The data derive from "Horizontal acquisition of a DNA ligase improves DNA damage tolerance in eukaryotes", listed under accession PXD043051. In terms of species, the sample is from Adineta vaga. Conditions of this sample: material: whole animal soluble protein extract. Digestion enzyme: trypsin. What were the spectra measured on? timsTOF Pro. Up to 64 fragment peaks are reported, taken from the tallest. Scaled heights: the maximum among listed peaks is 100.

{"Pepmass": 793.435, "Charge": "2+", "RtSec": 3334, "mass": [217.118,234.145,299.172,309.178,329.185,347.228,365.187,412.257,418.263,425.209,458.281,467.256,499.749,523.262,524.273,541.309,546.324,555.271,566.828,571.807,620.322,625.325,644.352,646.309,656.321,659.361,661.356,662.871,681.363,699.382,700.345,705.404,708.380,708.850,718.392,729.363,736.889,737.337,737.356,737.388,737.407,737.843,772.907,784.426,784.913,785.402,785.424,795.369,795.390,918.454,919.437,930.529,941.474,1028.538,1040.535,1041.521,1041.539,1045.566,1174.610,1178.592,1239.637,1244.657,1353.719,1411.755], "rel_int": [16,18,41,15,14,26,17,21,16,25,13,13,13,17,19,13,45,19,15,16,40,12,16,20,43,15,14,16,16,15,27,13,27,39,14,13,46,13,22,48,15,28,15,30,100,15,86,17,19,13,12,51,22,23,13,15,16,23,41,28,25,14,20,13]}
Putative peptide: LGQLEDLRDQALSK (very strong)
Modified residues: none | Molecular formula: C67H116N20O24 | Monoisotopic mass: 1584.8471 Da | Precursor neutral mass: 1584.855 Da | Cleavage: one end was not made by the enzyme | Stretches of unproven order: L7-R8, S13-K14
Assigned peaks: y2 = 234.15, y3 = 347.23, y4 = 418.26, y5 = 546.32, y6 = 661.36, y8 = 930.53, y9 = 1045.57, y10 = 1174.61, y11²⁺ = 644.35, y12²⁺ = 708.38, y13²⁺ = 736.89, b3 = 299.17, b4 = 412.26, b6 = 656.32, b9 = 1040.54, b11 = 1239.64, b11²⁺ = 620.32, y2-NH3 = 217.12, y9-NH3 = 1028.54, y12-H2O²⁺ = 699.38, b5-NH3 = 524.27, p-H2O²⁺ = 784.43, p-NH3²⁺ = 784.91, y13²⁺ M+1 = 737.39, b9 M+1 = 1041.54